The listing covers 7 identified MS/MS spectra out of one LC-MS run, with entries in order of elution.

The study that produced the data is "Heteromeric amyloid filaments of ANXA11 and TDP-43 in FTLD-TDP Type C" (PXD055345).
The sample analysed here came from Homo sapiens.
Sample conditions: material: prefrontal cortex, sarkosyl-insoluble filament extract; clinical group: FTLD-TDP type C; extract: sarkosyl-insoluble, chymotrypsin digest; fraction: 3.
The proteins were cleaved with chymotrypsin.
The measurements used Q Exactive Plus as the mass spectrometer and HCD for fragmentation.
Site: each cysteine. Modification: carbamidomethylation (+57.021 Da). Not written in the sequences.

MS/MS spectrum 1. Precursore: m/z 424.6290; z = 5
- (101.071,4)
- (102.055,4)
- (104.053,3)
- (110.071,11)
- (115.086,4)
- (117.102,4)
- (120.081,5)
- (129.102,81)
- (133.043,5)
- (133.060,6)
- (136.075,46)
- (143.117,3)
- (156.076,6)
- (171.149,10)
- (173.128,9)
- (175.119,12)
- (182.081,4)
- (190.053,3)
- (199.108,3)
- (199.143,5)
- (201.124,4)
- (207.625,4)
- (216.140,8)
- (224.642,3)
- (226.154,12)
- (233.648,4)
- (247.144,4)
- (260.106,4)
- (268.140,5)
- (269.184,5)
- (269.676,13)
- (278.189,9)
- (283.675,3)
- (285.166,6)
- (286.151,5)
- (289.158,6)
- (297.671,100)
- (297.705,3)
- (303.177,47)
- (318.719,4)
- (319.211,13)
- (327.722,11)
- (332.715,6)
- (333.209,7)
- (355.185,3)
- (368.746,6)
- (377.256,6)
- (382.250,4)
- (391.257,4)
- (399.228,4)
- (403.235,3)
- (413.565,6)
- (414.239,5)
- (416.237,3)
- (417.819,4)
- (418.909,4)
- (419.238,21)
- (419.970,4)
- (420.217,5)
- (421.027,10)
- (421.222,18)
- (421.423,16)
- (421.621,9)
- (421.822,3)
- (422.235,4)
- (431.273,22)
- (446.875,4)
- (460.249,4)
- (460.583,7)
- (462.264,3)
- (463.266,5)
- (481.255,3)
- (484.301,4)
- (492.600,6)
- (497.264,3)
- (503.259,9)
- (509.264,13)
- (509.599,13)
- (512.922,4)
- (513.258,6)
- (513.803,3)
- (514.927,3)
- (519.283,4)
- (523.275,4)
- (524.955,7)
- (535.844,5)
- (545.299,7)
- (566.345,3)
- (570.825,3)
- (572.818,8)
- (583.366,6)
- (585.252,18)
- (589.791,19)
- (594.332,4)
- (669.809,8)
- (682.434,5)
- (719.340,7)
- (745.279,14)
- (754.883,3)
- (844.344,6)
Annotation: 175.119 = y1; 303.177 = y2; 431.273 = y3; 216.140 = y3²⁺; 594.332 = y4; 297.671 = y4²⁺; 355.185 = y5²⁺; 589.791 = y9²⁺; 669.809 = y10²⁺; 446.875 = y10³⁺; 719.340 = y11²⁺; 512.922 = y12³⁺; 285.166 = b2; 484.301 = b4; 583.366 = b5; 682.434 = b6; 391.257 = b7²⁺; 509.264 = b13³⁺; 286.151 = y2-NH3; 207.625 = y3-NH3²⁺; 289.158 = y4-NH3²⁺; 268.140 = b2-NH3; 233.648 = b4-H2O²⁺; 566.345 = b5-NH3; 283.675 = b5-NH3²⁺; 332.715 = b6-H2O²⁺; 333.209 = b6-NH3²⁺; 382.250 = b7-H2O²⁺; 462.264 = b8-H2O²⁺; 754.883 = b13-NH3²⁺; 101.071 = a1; 421.027 = parent-H2O⁵⁺; 421.222 = parent-NH3⁵⁺; 171.149 = VV-CO internal; 199.143 = VV internal; 226.154 = PK internal; 260.106 = VC internal; 585.252 = PKDED internal; 102.055 = imm. E; 133.043 = imm. C(cam); 136.075 = imm. Y; 421.423 = parent-NH3⁵⁺ M+1; 421.621 = parent-NH3⁵⁺ M+2; 421.822 = parent-NH3⁵⁺ M+3; 509.599 = b13³⁺ M+1; 513.258 = y12³⁺ M+1
Potential peptides:
#1 QRKAVVVCPKDEDYKQR [firm]
PTMs: only the fixed ones | Chemical formula: C90H151N29O28S

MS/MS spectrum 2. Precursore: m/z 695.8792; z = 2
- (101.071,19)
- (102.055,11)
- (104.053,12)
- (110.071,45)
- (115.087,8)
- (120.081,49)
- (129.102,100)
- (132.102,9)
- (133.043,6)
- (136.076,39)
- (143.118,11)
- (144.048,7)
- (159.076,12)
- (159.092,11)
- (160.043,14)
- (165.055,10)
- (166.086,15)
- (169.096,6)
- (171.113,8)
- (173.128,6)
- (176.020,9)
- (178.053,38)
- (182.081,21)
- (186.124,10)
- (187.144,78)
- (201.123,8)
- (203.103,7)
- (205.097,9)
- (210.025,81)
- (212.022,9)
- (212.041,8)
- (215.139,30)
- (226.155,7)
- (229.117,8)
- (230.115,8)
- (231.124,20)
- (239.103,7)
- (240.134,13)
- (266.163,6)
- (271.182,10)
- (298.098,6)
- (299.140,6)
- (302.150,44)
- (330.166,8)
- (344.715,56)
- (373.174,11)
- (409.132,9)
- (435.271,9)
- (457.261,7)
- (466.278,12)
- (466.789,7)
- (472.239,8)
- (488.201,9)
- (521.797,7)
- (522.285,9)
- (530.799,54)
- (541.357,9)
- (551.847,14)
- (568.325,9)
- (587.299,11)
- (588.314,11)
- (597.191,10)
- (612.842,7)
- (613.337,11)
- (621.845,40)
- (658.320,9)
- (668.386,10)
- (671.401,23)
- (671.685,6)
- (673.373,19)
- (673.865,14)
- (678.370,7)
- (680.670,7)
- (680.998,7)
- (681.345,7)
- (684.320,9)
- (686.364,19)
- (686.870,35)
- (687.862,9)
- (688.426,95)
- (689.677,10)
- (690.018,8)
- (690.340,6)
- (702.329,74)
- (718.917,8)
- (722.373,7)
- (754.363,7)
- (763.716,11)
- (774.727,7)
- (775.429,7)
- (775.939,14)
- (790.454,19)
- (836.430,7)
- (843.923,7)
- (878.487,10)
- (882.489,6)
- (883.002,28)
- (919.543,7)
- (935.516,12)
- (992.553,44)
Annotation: 166.086 = y1; 435.271 = y3; 688.426 = y5; 344.715 = y5²⁺; 466.278 = y7²⁺; 530.799 = y8²⁺; 588.314 = y9²⁺; 215.139 = b2; 330.166 = b3; 587.299 = b5; 702.329 = b6; 612.842 = b10²⁺; 671.401 = y5-NH3; 521.797 = y8-H2O²⁺; 522.285 = y8-NH3²⁺; 684.320 = b6-H2O; 187.144 = a2; 686.364 = parent-H2O²⁺; 686.870 = parent-NH3²⁺; 373.174 = DEK internal; 488.201 = DEKD internal; 102.055 = imm. E; 120.081 = imm. F
Potential peptides:
#1 TLDEKDPRRLF at M+1 [firm]
PTMs: none | Chemical formula: C61H100N18O19

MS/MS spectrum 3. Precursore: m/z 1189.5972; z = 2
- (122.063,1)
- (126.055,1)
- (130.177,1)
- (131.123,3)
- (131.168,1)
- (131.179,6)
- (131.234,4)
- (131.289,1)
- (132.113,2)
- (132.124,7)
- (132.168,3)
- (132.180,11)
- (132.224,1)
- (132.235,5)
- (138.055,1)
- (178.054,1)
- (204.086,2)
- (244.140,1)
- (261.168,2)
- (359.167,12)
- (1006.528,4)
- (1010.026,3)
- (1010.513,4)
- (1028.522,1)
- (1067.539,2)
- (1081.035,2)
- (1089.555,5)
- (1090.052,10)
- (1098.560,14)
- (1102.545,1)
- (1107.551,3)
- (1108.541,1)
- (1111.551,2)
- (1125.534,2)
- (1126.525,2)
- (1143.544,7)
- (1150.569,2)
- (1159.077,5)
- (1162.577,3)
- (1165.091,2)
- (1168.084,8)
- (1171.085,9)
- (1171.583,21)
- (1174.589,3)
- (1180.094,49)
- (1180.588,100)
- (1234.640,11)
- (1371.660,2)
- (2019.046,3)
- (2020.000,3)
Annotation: 1006.528 = y8; 1234.640 = y10; 244.140 = b2; 359.167 = b3; 1028.522 = b9; 1143.544 = b10; 1371.660 = b12; 1098.560 = b19²⁺; 1010.513 = b9-H2O; 1125.534 = b10-H2O; 1126.525 = b10-NH3; 1089.555 = b19-H2O²⁺; 1090.052 = b19-NH3²⁺; 1180.094 = parent-H2O²⁺; 1180.588 = parent-NH3²⁺
Potential peptides:
#1 RSDSQLRNADVELQQRAVEY at M+1 [good]
PTMs: none | Chemical formula: C98H161N33O36

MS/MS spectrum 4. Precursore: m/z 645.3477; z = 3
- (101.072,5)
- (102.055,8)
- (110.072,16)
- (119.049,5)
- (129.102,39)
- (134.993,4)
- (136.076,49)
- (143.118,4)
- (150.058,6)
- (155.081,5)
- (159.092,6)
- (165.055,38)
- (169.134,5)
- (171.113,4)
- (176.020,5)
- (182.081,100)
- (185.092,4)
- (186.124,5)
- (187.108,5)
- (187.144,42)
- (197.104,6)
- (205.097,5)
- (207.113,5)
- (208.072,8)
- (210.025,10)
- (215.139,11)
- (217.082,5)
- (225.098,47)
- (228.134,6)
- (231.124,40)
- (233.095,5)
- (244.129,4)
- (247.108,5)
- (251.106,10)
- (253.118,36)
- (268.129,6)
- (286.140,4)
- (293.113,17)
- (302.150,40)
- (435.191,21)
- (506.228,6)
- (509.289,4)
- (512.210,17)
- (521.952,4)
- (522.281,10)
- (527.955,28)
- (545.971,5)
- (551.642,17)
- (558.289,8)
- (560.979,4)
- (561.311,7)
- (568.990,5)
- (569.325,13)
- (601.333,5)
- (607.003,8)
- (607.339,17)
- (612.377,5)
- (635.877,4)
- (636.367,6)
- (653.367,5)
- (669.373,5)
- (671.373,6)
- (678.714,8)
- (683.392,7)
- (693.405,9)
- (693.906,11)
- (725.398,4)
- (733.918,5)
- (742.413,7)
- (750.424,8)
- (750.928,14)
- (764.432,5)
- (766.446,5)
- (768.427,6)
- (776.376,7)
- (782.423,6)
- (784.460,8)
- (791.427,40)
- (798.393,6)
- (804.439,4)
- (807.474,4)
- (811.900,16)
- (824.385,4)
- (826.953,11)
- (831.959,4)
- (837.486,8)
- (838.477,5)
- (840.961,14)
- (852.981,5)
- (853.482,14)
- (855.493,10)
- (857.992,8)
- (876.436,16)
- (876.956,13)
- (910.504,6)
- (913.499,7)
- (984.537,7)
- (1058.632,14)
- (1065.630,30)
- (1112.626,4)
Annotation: 182.081 = y1; 253.118 = y2; 244.129 = b2; 558.289 = b5; 671.373 = b6; 784.460 = b7; 913.499 = b8; 984.537 = b9; 1112.626 = b10; 683.392 = b13²⁺; 733.918 = b14²⁺; 791.427 = b15²⁺; 840.961 = b16²⁺; 653.367 = b6-H2O; 766.446 = b7-H2O; 725.398 = b14-NH3²⁺; 782.423 = b15-H2O²⁺; 831.959 = b16-H2O²⁺; 286.140 = DVA internal; 102.055 = imm. E; 136.076 = imm. Y
Potential peptides:
#1 KDEGKLLEAKGPVTDVAY at M+1 [firm]
PTMs: none | Chemical formula: C86H141N21O29

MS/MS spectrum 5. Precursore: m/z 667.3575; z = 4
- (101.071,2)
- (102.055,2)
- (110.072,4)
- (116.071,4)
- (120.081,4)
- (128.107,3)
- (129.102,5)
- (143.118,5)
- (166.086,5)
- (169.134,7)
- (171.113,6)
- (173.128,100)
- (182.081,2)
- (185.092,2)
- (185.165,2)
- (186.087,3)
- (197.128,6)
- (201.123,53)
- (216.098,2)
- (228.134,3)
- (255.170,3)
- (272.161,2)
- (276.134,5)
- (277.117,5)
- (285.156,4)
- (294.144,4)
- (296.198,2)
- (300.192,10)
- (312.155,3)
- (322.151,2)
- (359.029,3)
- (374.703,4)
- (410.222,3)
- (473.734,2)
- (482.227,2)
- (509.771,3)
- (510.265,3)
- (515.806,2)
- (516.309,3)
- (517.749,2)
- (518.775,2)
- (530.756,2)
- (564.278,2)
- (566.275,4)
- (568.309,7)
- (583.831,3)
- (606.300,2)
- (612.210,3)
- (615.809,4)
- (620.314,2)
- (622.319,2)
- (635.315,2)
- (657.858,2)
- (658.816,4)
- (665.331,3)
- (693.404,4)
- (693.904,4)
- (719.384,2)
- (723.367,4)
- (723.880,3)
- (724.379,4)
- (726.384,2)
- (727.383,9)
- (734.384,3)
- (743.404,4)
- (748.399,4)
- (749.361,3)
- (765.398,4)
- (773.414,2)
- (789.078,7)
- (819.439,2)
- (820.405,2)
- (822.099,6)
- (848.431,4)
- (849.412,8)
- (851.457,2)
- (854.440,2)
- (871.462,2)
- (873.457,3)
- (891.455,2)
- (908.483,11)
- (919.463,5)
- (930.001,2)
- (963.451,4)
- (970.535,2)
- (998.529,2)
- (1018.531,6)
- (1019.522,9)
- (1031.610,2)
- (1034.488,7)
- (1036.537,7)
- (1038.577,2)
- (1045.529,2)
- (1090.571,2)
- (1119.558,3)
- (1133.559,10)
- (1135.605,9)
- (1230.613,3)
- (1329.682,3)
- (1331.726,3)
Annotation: 166.086 = y1; 294.144 = y2; 622.319 = y5; 723.367 = y6; 851.457 = y7; 908.483 = y8; 1036.537 = y9; 518.775 = y9²⁺; 1135.605 = y10; 568.309 = y10²⁺; 1331.726 = y12; 723.880 = y13²⁺; 773.414 = y14²⁺; 873.457 = y16²⁺; 930.001 = y17²⁺; 998.529 = y18²⁺; 1090.571 = y20²⁺; 727.383 = y20³⁺; 789.078 = y22³⁺; 822.099 = y23³⁺; 201.123 = b2; 300.192 = b3; 765.398 = b15²⁺; 276.134 = y2-H2O; 277.117 = y2-NH3; 891.455 = y8-NH3; 1018.531 = y9-H2O; 1019.522 = y9-NH3; 509.771 = y9-H2O²⁺; 510.265 = y9-NH3²⁺; 657.858 = y12-NH3²⁺; 173.128 = a2; 143.118 = VA-CO internal; 169.134 = PV-CO internal; 171.113 = VA internal; 185.092 = PS internal; 186.087 = AN internal; 197.128 = PV internal; 228.134 = VQ internal; 285.156 = VAN internal; 296.198 = PVV internal; 312.155 = VDP internal; 322.151 = PSH internal; 564.278 = PSHLE internal; 635.315 = PSHLEA internal; 101.071 = imm. Q; 102.055 = imm. E; 110.072 = imm. H; 120.081 = imm. F; 724.379 = y13²⁺ M+1
Potential peptides:
#1 SLVANPSHLEAVDPVVQGKTKAEQF at M+2 [firm]
PTMs: none | Chemical formula: C118H190N32O38

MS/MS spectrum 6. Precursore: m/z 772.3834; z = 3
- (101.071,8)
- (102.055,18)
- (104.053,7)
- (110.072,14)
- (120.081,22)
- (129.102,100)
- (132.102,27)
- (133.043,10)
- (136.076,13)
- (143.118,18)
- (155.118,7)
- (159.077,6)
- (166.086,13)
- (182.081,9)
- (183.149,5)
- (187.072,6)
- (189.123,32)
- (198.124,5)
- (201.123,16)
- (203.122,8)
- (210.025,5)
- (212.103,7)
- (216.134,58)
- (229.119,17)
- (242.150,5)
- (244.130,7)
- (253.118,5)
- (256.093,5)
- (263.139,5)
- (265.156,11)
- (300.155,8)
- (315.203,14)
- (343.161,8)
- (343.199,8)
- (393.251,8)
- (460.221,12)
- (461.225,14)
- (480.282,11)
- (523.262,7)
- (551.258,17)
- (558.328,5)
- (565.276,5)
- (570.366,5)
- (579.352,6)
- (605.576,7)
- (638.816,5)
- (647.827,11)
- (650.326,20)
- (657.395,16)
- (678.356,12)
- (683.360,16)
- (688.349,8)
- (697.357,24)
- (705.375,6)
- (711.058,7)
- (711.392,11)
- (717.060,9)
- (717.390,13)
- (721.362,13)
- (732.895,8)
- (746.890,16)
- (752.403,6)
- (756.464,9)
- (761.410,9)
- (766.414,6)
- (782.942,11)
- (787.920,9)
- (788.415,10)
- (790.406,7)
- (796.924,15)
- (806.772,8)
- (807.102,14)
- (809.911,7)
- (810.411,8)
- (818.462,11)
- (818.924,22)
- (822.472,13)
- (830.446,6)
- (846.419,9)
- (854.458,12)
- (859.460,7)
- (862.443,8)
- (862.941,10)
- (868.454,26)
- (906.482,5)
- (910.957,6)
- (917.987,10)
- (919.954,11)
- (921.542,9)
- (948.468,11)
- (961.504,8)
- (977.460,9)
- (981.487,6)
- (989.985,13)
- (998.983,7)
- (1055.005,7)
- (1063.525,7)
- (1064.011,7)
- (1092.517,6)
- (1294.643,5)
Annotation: 132.102 = y1; 189.123 = y2; 229.119 = b2; 300.155 = b3; 565.276 = b5; 678.356 = b6; 761.410 = b14²⁺; 796.924 = b15²⁺; 862.443 = b16²⁺; 919.954 = b17²⁺; 948.468 = b18²⁺; 998.983 = b19²⁺; 752.403 = b14-H2O²⁺; 787.920 = b15-H2O²⁺; 788.415 = b15-NH3²⁺; 910.957 = b17-H2O²⁺; 989.985 = b19-H2O²⁺; 1055.005 = b20-NH3²⁺; 102.055 = a1; 201.123 = a2; 101.071 = imm. Q; 104.053 = imm. M; 110.072 = imm. H; 862.941 = b16²⁺ M+1
Potential peptides:
#1 EVAQHLGESTVRTIAMDGTEGL at M+1 [firm]
PTMs: none | Chemical formula: C96H160N28O36S

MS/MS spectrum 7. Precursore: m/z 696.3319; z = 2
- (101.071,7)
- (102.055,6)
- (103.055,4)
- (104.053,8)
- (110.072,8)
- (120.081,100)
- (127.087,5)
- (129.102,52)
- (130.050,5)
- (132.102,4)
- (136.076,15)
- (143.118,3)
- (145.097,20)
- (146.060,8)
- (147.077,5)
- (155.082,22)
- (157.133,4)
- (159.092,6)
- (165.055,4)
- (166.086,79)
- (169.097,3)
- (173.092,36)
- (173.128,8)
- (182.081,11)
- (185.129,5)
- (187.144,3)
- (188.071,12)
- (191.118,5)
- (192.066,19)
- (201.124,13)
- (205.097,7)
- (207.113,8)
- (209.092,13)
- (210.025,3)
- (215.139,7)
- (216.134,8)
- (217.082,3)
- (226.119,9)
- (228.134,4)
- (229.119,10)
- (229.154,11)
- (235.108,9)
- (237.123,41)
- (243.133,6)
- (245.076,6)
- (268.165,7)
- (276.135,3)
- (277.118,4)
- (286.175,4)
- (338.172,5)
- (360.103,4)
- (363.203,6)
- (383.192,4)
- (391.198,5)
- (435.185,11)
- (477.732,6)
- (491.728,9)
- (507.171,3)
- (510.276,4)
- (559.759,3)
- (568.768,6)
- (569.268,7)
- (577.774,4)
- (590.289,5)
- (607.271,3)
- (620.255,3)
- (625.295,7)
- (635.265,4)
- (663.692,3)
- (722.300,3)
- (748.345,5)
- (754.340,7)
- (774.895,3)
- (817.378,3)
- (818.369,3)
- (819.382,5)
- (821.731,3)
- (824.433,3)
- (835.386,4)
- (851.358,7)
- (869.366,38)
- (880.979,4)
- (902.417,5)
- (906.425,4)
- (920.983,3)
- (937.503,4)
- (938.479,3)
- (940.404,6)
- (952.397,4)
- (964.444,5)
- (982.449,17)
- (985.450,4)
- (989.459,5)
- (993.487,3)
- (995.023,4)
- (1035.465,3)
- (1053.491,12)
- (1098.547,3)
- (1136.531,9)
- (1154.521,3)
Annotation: 166.086 = y1; 237.123 = y2; 338.172 = y3; 235.108 = b2; 363.203 = b3; 510.276 = b4; 625.295 = b5; 754.340 = b6; 869.366 = b7; 435.185 = b7²⁺; 982.449 = b8; 491.728 = b8²⁺; 1053.491 = b9; 1154.521 = b10; 577.774 = b10²⁺; 391.198 = y4-H2O; 748.345 = y7-H2O; 851.358 = b7-H2O; 964.444 = b8-H2O; 1035.465 = b9-H2O; 1136.531 = b10-H2O; 568.768 = b10-H2O²⁺; 569.268 = b10-NH3²⁺; 207.113 = a2; 145.097 = AT-CO internal; 155.082 = AT-H2O internal; 157.133 = LA-CO internal; 173.092 = AT internal; 185.129 = LA internal; 201.124 = DL-CO internal; 216.134 = SK internal; 217.082 = DE-CO internal; 229.119 = DL internal; 245.076 = DE internal; 268.165 = LAT-H2O internal; 286.175 = LAT internal; 360.103 = DED internal; 507.171 = FDED internal; 102.055 = imm. E; 120.081 = imm. F
Potential peptides:
#1 FSKFDEDLATAF at M+1 [firm]
PTMs: none | Chemical formula: C65H91N13O21